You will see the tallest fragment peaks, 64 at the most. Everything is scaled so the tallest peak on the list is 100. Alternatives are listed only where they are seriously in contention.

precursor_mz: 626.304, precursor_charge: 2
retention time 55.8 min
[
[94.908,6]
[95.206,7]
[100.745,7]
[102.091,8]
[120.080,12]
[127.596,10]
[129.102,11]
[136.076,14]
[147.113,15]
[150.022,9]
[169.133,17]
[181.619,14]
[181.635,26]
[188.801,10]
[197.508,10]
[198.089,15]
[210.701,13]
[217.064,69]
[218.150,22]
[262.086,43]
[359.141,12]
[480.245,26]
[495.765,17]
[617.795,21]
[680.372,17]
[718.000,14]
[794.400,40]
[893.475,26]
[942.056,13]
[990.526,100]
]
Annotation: [(147.113, "y1"), (218.150, "y2"), (480.245, "y4"), (680.372, "y6"), (794.400, "y7"), (893.475, "y8"), (990.526, "y9"), (495.765, "y9++"), (262.086, "b2"), (359.141, "b3"), (129.102, "y1-H2O"), (198.089, "b2-CH4SO"), (617.795, "prec-NH3++"), (120.080, "imm. F")]
Possible identities: {"M(ox)NPVNTVFDAK": "99%"}
Molecular formula: C54H86N14O18S
Monoisotopic mass: 1250.5965 Da
Share of listed intensity explained: 60%
Backbone bonds with an ion: 7 of 10
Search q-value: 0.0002
Stretches of unproven order: M1-N2, T6-V7, F8-D9

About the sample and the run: Material from Arabidopsis thaliana was analysed. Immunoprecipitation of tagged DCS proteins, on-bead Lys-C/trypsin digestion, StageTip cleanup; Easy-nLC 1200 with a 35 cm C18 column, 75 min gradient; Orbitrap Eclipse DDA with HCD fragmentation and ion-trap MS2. Sample conditions: genotype: DCS2 overexpression (YFP tag); treatment: immunoprecipitation bait DCS2 (YFP tag). The digestion used trypsin. Fragmentation: HCD.